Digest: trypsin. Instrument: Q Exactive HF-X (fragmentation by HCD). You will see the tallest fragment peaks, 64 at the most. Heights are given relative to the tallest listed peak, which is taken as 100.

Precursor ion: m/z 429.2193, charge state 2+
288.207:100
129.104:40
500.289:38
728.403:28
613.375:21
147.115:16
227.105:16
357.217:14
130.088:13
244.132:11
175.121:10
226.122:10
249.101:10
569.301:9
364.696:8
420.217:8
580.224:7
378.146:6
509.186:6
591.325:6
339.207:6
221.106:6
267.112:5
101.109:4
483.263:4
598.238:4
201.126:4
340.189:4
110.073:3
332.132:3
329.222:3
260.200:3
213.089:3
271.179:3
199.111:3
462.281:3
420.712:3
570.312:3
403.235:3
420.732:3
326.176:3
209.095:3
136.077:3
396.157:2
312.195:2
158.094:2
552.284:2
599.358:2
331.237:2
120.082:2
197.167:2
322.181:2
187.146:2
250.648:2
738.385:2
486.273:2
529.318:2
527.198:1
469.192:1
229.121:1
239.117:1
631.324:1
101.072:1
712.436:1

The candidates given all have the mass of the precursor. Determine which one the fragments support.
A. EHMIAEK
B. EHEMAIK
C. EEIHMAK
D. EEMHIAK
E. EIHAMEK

It's B: EHEMAIK.

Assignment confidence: 99%
Ion assignments: [(101.109, "imm K"), (110.073, "imm H"), (129.104, "y1-H2O"), (130.088, "y1-NH3"), (147.115, "y1"), (239.117, "a2"), (249.101, "b2-H2O"), (260.200, "y2"), (267.112, "b2"), (331.237, "y3"), (364.696, "y6^2+"), (378.146, "b3-H2O"), (396.157, "b3"), (420.217, "prec-H2O^2+"), (462.281, "y4"), (509.186, "b4-H2O"), (527.198, "b4"), (580.224, "b5-H2O"), (591.325, "y5"), (598.238, "b5")]